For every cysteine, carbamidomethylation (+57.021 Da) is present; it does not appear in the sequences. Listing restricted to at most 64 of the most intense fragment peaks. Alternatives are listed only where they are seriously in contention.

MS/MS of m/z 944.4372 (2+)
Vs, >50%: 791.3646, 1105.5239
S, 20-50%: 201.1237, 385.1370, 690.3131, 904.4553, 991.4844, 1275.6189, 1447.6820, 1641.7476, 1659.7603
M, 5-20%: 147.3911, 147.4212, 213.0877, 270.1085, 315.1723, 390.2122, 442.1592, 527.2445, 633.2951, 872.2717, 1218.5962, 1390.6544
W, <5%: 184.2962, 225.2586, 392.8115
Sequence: EVPDGN(deam)GINSITGGGEQSR
Confidence: confident
Calculated mass: 1886.8606 Da | Error: -0.4 ppm | Intensity explained: 91% | From protein: Box C/D snoRNA protein 1 (LOC113493685, A0A7E5VGN8) | Taxon: Trichoplusia ni | Residues whose order the peaks leave open: E1-V2, P3-D4, G14-E16, Q17-R19
Fragment annotation: {"201.1237": "a2", "213.0877": "int PD", "270.1085": "int PDG", "385.1370": "int PDGN(deam)", "390.2122": "y3", "442.1592": "int PDGN(deam)G", "633.2951": "y6", "690.3131": "y7", "791.3646": "y8", "904.4553": "y9", "991.4844": "y10", "1105.5239": "y11", "1218.5962": "y12", "1275.6189": "y13", "1390.6544": "y14", "1447.6820": "y15", "1641.7476": "y17-H2O", "1659.7603": "y17"}

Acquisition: Species listed for the study: Spodoptera frugiperda and Trichoplusia ni. Experimental condition: strain: High Five; material: cells; extract: tryptic peptides, high pH reversed-phase prefractionated; method: MaxQuant Andromeda peak list, HCD FTMS. The peptides result from digestion with trypsin. Multiply charged fragments may be listed at their singly charged m/z, since the data were charge-deconvoluted.